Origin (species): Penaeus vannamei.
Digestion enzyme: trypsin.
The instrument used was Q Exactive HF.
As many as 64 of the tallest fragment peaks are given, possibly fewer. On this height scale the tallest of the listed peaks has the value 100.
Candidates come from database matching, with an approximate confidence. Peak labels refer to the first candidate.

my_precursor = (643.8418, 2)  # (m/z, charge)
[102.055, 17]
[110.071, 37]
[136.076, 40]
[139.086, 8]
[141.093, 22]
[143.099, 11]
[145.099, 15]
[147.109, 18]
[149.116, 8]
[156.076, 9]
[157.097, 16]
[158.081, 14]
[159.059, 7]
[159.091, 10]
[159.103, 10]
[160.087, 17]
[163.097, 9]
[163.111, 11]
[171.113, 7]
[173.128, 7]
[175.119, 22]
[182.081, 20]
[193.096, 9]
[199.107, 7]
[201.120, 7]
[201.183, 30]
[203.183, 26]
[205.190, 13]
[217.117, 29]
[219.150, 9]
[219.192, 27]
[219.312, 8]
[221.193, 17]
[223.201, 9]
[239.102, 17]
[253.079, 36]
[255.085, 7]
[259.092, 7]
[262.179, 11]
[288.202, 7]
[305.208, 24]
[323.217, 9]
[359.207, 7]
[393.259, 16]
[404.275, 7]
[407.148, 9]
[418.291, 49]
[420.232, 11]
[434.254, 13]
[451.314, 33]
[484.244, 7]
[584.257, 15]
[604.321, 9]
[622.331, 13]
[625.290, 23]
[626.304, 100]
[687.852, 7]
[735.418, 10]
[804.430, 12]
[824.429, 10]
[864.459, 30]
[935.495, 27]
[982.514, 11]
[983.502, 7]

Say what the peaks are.
y(1)+ +Y = 182.08; y(2)+ +G = 239.10; b(1)+ +[iTRAQ8plex]-E = 434.25; b(3)+ +ST = 622.33; b(4)+ +L = 735.42; b(5)+ +E = 864.46; b(6)+ +A = 935.50; b(3)-H2O+ = 604.32; imm(E) = 102.06; imm(Y) = 136.08

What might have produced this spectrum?
1. [iTRAQ8plex]-ESTLEAIGY [very high]

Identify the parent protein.
Importin beta1-1 (A0A3Q8R2U9), residues 149 to 157; the same sequence is also encoded elsewhere (other genes: 3).